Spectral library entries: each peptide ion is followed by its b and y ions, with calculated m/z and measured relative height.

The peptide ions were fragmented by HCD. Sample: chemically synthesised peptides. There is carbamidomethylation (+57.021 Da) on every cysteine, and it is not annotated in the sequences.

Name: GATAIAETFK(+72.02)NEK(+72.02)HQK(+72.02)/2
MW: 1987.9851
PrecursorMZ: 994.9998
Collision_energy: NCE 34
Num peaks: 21
110.071 15 H immonium
129.066 5 b2+
219.134 4 y1+
230.114 49 b3+
301.151 68 b4+
347.193 26 y2+
414.235 16 b5+
484.251 100 y3+
614.314 2 b7+
684.367 37 y4+
753.378 7 b13++
813.410 12 y5+
927.453 33 y6+
1127.569 29 y7+
1176.589 3 b11+
1274.638 21 y8+
1375.685 26 y9+
1504.728 11 y10+
1505.748 11 b13+
1575.765 27 y11+
1688.849 6 y12+

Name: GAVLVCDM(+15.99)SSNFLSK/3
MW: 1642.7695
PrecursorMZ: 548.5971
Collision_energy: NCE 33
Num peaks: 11
129.066 5 b2+
147.113 63 y1+
228.134 13 b3+
234.145 10 y2+
341.218 14 b4+
347.229 44 y3+
348.190 7 y6++
494.297 11 y4+
608.340 18 y5+
695.372 26 y6+
782.404 100 y7+

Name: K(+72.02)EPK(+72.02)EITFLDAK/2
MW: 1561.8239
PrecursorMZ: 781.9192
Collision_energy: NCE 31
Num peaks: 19
147.113 19 y1+
218.150 26 y2+
330.166 41 b2+
333.177 8 y3+
427.219 30 b3+
435.234 1 b6++
446.261 8 y4+
568.814 4 y9++
593.329 7 y5+
617.340 100 y10++
694.377 14 y6+
708.866 3 b11++
756.377 6 b5+
807.461 12 y7+
936.504 17 y8+
1117.578 3 b8+
1136.620 13 y9+
1230.662 2 b9+
1233.672 45 y10+